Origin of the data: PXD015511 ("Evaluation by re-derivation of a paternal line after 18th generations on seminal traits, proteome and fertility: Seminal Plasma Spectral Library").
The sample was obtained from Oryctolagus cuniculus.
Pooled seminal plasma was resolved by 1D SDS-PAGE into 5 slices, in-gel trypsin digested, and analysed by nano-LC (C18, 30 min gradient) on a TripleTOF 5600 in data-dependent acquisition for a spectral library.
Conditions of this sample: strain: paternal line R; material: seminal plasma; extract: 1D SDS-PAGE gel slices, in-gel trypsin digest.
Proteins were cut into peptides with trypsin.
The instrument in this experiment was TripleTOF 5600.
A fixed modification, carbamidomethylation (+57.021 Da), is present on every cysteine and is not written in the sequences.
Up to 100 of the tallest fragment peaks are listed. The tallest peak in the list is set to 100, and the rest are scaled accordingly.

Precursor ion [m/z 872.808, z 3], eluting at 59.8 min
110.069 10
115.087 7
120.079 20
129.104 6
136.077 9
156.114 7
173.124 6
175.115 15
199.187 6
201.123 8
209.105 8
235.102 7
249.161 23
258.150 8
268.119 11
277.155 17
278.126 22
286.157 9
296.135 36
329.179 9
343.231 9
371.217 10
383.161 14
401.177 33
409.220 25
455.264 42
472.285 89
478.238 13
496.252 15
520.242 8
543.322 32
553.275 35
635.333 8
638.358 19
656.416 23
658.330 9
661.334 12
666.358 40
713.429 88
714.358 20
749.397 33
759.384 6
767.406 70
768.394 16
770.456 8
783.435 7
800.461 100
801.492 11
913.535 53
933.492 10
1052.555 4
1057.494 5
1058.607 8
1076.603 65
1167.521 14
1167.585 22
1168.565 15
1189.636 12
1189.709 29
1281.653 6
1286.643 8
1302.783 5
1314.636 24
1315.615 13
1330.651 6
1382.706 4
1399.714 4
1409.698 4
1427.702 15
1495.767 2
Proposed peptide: SAHISGLTPSTDFIIYLSGLAPSIR (prob. 0.99)
PTMs: none; Formula: C119H190N30O36; Intensity explained: 76%; Cleavages seen: 17 of 24; Taxon: Oryctolagus cuniculus; Observed mass: 2615.402 Da; Residues whose order the peaks leave open: S1-H3, P9-T11, P22-R25
Peak assignments: 110.07 [immonium H], 120.08 [immonium F], 136.08 [immonium Y], 201.12 [internal-IS], 209.11 [internal-AH], 249.16 [internal-IY-CO], 277.16 [internal-IY], 278.13 [b3-H2O], 296.14 [b3], 409.22 [b4], 455.26 [y4-NH3], 472.29 [y4], 478.24 [b5-H2O], 496.25 [b5], 543.32 [y5], 553.28 [b6], 656.42 [y6], 666.36 [b7], 713.43 [y7], 714.36 [b14^2], 749.40 [b8-H2O], 767.41 [b8], 783.44 [y8-NH3], 800.46 [y8], 913.54 [y9], 933.49 [b10-H2O], 1052.56 [b11], 1058.61 [y10-H2O], 1076.60 [y10], 1167.59 [b12], 1189.71 [y11], 1286.64 [a13], 1302.78 [y12], 1314.64 [b13], 1409.70 [b14-H2O], 1427.70 [b14]